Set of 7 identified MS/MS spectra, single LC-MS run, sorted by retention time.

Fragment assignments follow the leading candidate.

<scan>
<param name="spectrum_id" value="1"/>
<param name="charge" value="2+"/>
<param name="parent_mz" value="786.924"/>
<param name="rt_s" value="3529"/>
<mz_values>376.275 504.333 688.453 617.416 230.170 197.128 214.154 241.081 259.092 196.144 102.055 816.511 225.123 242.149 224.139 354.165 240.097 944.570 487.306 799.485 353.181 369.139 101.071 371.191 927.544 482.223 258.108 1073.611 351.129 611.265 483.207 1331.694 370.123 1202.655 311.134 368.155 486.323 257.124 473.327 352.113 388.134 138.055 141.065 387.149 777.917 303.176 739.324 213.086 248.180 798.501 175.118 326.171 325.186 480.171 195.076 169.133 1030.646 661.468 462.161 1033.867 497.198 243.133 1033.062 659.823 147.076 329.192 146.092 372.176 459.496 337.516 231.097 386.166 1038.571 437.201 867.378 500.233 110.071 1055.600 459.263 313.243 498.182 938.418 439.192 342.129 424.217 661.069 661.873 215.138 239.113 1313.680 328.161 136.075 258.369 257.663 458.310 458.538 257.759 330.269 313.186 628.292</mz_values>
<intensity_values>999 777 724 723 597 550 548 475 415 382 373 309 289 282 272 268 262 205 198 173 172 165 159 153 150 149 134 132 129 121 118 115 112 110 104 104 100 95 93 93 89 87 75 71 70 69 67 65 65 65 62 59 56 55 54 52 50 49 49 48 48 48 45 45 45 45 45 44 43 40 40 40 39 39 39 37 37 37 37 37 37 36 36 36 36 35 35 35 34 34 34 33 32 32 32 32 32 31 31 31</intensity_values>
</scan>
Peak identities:
376.28 y1
504.33 y2
617.42 y3
688.45 y4
816.51 y5
944.57 y6
1073.61 y7
1202.66 y8
1331.69 y9
242.15 b2
371.19 b3
500.23 b4
486.32 y2-H2O
487.31 y2-NH3
799.49 y5-NH3
927.54 y6-NH3
1055.60 y7-H2O
1313.68 y9-H2O
224.14 b2-H2O
225.12 b2-NH3
353.18 b3-H2O
354.17 b3-NH3
482.22 b4-H2O
483.21 b4-NH3
611.27 b5-H2O
739.32 b6-H2O
867.38 b7-H2O
938.42 b8-H2O
101.07 a1
214.15 a2
777.92 precursor-H2O(2+)
215.14 int LE-CO
231.10 int EE-CO
240.10 int EQ-H2O
241.08 int EE-H2O
243.13 int LE
257.12 int QQ
258.11 int EQ
259.09 int EE
313.19 int QAL
328.16 int QQA
368.16 int EQQ-H2O
369.14 int EEQ-H2O
370.12 int EEE-H2O
372.18 int LEE
386.17 int EQQ
387.15 int EEQ
388.13 int EEE
102.06 E immonium
230.17 cleaved tag
ID: QLEEEQQALQK[+229.1629]
Confidence: 0.99
Species: Mus musculus
Precursor neutral mass: 1571.833 Da

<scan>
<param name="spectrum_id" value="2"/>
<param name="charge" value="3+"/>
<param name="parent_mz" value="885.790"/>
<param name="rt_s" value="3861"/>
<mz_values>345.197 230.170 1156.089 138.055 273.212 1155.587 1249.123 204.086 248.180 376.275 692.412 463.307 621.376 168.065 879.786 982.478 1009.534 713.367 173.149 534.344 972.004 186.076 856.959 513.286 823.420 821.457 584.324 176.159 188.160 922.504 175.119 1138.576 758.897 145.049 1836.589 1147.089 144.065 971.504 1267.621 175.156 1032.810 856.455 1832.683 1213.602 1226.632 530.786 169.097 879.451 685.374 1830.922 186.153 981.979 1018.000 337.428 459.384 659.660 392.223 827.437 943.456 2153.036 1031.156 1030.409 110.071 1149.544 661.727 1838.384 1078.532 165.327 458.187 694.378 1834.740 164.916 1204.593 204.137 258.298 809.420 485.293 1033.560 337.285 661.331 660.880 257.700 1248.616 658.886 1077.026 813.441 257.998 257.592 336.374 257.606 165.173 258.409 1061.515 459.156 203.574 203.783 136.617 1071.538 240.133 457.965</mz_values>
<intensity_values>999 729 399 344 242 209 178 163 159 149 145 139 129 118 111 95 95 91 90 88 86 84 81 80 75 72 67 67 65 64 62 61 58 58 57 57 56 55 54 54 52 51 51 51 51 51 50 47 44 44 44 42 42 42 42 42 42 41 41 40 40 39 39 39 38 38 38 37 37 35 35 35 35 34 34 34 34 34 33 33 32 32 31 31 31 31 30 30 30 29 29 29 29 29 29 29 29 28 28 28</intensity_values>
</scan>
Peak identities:
376.28 y1
463.31 y2
534.34 y3
621.38 y4
692.41 y5
821.46 y6
922.50 y7
1009.53 y8
1138.58 y9
1267.62 y10
856.46 y12(2+)
971.50 y14(2+)
1071.54 y16(2+)
1155.59 y18(2+)
345.20 b1
513.29 b3
584.32 b4
713.37 b5
943.46 b7
694.38 b9(2+)
758.90 b10(2+)
823.42 b11(2+)
981.98 b14(2+)
685.37 b9-H2O(2+)
485.29 a3
879.45 precursor-H2O(3+)
879.79 precursor-NH3(3+)
240.13 int PAA
230.17 cleaved tag
856.96 y12(2+)+i
972.00 y14(2+)+i
982.48 b14(2+)+i
1156.09 y18(2+)+i
ID: [+229.1629]-DPAAETESK[+229.1629]EESTEASASK[+229.1629] via the M+1 peak
Confidence: 0.99
Species: Mus musculus
Precursor neutral mass: 2654.348 Da (M+1 peak)

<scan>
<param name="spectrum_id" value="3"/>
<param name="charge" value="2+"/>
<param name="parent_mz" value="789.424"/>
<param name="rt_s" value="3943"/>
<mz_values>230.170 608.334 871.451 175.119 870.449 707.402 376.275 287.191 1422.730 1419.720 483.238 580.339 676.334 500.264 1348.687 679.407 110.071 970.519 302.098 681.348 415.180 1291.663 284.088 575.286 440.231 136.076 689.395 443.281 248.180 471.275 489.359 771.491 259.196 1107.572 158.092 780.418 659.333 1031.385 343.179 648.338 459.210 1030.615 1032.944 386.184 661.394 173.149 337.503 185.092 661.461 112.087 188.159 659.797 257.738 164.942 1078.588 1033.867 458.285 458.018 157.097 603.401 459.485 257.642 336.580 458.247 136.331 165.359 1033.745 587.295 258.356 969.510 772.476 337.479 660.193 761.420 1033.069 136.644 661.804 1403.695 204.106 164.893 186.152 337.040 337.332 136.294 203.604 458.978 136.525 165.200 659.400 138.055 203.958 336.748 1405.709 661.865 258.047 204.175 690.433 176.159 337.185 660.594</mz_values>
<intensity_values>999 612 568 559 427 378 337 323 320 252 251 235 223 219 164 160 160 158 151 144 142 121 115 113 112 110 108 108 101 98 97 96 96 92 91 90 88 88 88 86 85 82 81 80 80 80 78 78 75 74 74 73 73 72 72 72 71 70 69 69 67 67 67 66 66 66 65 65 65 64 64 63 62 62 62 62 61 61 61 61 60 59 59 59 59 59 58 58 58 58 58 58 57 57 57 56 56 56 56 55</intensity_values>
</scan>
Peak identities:
175.12 y1
500.26 y4
587.30 y5
870.45 y8
969.51 y9
287.19 b1
471.28 b3
608.33 b4
707.40 b5
158.09 y1-NH3
386.18 y3-NH3
483.24 y4-NH3
689.40 b5-H2O
259.20 a1
443.28 a3
580.34 a4
679.41 a5
780.42 precursor-NH3(2+)
110.07 H immonium
112.09 R-NH3 immonium
230.17 cleaved tag
871.45 y8+i
970.52 y9+i
ID: [+229.1629]-GPSHVPSVSPPMR via the M+1 peak
Confidence: 0.99
Species: Mus musculus
Precursor neutral mass: 1576.833 Da (M+1 peak)

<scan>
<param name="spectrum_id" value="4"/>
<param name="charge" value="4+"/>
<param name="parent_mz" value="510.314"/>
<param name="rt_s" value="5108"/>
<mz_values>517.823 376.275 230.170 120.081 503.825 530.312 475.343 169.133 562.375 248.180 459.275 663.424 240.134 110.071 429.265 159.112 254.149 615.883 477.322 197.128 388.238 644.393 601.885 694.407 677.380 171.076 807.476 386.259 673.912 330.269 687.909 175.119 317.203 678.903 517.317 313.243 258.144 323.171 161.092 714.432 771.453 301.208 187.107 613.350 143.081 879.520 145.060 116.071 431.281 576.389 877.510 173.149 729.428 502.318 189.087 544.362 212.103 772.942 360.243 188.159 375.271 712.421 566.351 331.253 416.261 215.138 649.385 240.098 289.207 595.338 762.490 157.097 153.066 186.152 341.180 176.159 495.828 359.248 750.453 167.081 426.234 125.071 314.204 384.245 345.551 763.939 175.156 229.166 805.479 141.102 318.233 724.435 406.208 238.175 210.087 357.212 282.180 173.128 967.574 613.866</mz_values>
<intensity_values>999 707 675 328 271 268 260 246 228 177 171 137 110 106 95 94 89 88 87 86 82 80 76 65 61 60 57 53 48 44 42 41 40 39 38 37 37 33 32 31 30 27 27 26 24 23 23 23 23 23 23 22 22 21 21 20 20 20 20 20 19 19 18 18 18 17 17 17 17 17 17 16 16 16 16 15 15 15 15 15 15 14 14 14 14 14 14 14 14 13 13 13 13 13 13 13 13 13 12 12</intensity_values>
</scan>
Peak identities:
376.28 y1
475.34 y2
238.18 y2(2+)
562.38 y3
663.42 y4
750.45 y5
807.48 y6
317.20 b1
388.24 b2
459.28 b3
530.31 b4
677.38 b5
517.82 b6(2+)
566.35 b7(2+)
615.88 b8(2+)
644.39 b9(2+)
687.91 b10(2+)
359.25 y1-NH3
544.36 y3-H2O
678.90 b10-H2O(2+)
729.43 b11-H2O(2+)
772.94 b12-H2O(2+)
289.21 a1
360.24 a2
431.28 a3
502.32 a4
649.39 a5
143.08 int AA
145.06 int GS
157.10 int VG
159.11 int SV-CO
161.09 int ST-CO
169.13 int PV-CO
171.08 int ST-H2O
187.11 int SV
189.09 int ST
197.13 int PV
254.15 int PVG
341.18 int PVGS
120.08 F immonium
230.17 cleaved tag
ID: [+229.1629]-SAAAFK[+229.1629]PVGSTSVK[+229.1629] via the M+1 peak
Confidence: 0.99
Species: Mus musculus
Precursor neutral mass: 2037.227 Da (M+1 peak)

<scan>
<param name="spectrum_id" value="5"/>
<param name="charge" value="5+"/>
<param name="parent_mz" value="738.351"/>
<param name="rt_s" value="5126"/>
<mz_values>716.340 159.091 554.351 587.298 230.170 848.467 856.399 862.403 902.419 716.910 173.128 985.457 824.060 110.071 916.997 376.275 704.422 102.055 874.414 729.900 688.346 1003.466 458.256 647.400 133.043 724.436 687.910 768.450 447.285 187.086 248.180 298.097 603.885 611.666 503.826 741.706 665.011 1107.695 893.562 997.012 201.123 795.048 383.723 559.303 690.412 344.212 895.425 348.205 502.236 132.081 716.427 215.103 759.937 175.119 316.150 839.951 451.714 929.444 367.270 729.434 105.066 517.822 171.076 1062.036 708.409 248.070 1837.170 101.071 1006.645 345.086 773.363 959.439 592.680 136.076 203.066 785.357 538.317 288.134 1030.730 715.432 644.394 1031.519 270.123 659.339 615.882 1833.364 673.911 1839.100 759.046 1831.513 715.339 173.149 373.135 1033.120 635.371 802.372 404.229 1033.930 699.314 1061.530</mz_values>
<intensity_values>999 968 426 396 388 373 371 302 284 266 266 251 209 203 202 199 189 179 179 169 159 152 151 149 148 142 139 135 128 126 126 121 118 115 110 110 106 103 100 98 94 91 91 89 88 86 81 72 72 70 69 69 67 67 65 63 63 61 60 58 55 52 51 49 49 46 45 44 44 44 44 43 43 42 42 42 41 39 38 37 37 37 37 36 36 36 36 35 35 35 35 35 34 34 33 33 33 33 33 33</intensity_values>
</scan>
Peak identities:
376.28 y1
367.27 y2(2+)
893.56 y3
447.29 y3(2+)
1006.65 y4
503.83 y4(2+)
1107.70 y5
554.35 y5(2+)
603.89 y6(2+)
647.40 y7(2+)
704.42 y8(2+)
768.45 y9(2+)
848.47 y10(2+)
917.00 y11(2+)
611.67 y11(3+)
997.01 y12(2+)
665.01 y12(3+)
1061.53 y13(2+)
741.71 y14(3+)
795.05 y15(3+)
824.06 y16(3+)
862.40 y17(3+)
895.43 y18(3+)
344.21 b1
458.26 b2
587.30 b3
716.34 b4
902.42 b5
1003.47 b6
759.94 y9-NH3(2+)
839.95 y10-NH3(2+)
699.31 b4-NH3
985.46 b6-H2O
559.30 a3
688.35 a4
173.13 int TV-CO
201.12 int TV
203.07 int DS
215.10 int VD
248.07 int SC[+57.0215]
270.12 int WT-H2O
288.13 int WT
298.10 int C[+57.0215]H
316.15 int TVD
373.14 int NEE
101.07 Q immonium
102.06 E immonium
110.07 H immonium
133.04 C(cam) immonium
159.09 W immonium
230.17 cleaved tag
1062.04 y13(2+)+i
ID: [+229.1629]-NNEEWTVDSC[+57.0215]TEC[+57.0215]HC[+57.0215]QNSVTIC[+57.0215]K[+229.1629]K[+229.1629] via the M+1 peak
Confidence: 0.99
Species: Mus musculus
Precursor neutral mass: 3686.719 Da (M+1 peak)

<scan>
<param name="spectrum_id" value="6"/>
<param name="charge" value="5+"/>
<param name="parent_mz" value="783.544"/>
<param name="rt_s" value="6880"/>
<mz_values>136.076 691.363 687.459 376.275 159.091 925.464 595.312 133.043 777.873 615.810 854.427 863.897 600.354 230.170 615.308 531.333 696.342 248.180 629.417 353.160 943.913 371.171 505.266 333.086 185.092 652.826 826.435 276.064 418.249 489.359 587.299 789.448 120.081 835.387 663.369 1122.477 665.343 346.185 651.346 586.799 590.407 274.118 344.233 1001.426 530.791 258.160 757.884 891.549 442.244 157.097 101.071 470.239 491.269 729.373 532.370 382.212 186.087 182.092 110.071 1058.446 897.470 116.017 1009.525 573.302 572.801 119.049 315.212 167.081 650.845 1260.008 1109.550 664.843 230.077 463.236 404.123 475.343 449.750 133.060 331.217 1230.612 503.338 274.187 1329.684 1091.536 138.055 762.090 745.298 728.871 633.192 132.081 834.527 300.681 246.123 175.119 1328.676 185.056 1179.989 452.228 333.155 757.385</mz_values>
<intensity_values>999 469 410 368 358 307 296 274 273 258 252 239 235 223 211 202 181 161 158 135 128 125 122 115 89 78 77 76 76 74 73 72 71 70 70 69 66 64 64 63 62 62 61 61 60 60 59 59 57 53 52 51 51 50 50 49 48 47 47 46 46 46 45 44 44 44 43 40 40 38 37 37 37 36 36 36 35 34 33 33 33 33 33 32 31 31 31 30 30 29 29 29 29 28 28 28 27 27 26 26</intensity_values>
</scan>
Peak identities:
376.28 y1
475.34 y2
532.37 y3
629.42 y4
315.21 y4(2+)
789.45 y5
530.79 y7(2+)
595.31 y8(2+)
652.83 y9(2+)
696.34 y10(2+)
777.87 y11(2+)
835.39 y12(2+)
863.90 y13(2+)
943.91 y14(2+)
1001.43 y15(2+)
1058.45 y16(2+)
1122.48 y18(2+)
1179.99 y19(2+)
1260.01 y20(2+)
331.22 b1
418.25 b2
531.33 b3
691.36 b4
854.43 b5
925.46 b6
1109.55 b8
586.80 y8-NH3(2+)
1091.54 b8-H2O
503.34 a3
663.37 a4
826.44 a5
897.47 a6
157.10 int GV
167.08 int PS-H2O
185.09 int PS
186.09 int AN
230.08 int ND
246.12 int SW-CO
274.12 int SW
276.06 int C[+57.0215]D
333.09 int C[+57.0215]DG
353.16 int PSW-H2O
371.17 int PSW
404.12 int C[+57.0215]DGA
470.24 int PSWV
745.30 int PSWVC[+57.0215]D
133.04 C(cam) immonium
136.08 Y immonium
159.09 W immonium
230.17 cleaved tag
587.30 y8-NH3(2+)+i
ID: [+229.1629]-TSLC[+57.0215]YAPSWVC[+57.0215]DGANDC[+57.0215]GDYSDERDC[+57.0215]PGVK[+229.1629] via the M+1 peak
Confidence: 0.99
Species: Mus musculus
Precursor neutral mass: 3912.684 Da (M+1 peak)

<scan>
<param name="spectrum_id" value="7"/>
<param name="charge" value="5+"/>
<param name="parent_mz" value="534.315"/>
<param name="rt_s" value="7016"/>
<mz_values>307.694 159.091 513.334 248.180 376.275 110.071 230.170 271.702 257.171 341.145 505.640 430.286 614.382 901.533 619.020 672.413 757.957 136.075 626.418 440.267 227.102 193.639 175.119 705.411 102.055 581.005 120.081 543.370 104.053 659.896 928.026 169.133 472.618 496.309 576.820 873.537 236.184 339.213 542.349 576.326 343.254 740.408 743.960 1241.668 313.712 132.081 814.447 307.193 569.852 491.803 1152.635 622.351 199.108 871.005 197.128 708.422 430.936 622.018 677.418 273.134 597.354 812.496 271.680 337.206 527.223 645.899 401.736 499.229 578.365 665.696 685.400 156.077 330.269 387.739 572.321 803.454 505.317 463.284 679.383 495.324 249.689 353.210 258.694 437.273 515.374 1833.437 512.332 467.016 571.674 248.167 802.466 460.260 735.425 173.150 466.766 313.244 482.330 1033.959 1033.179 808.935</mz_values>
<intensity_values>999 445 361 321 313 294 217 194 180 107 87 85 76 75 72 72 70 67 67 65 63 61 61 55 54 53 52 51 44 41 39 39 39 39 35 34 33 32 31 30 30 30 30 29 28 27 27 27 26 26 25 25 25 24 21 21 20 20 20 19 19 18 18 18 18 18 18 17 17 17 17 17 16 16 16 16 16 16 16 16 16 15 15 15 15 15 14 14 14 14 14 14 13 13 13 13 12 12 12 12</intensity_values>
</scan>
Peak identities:
376.28 y1
513.33 y2
257.17 y2(2+)
626.42 y3
313.71 y3(2+)
812.50 y4
1152.64 y7
576.82 y7(2+)
193.64 b1(2+)
614.38 b3
307.69 b3(2+)
578.37 b6(2+)
659.90 b7(2+)
440.27 b7(3+)
708.42 b8(2+)
472.62 b8(3+)
757.96 b9(2+)
505.64 b9(3+)
871.01 b11(2+)
581.01 b11(3+)
928.03 b12(2+)
619.02 b12(3+)
495.32 y2-H2O
496.31 y2-NH3
482.33 b2-NH3
597.35 b3-NH3
569.85 b6-NH3(2+)
169.13 int PV-CO
197.13 int PV
199.11 int PE-CO
227.10 int PE
341.15 int PEN
527.22 int PENW
542.35 int PSK[+229.1629]
705.41 int PSK[+229.1629]Y
802.47 int PSK[+229.1629]YP
901.53 int PSK[+229.1629]YPV
102.06 E immonium
110.07 H immonium
136.08 Y immonium
159.09 W immonium
230.17 cleaved tag
ID: [+229.1629]-RLDPSK[+229.1629]YPVPENWLHK[+229.1629] via the M+1 peak
Confidence: 0.99
Species: Mus musculus
Precursor neutral mass: 2666.539 Da (M+1 peak)

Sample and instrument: Sample source (organism): Mus musculus. The protease here was trypsin. Instrument = Q Exactive; fragmentation = HCD.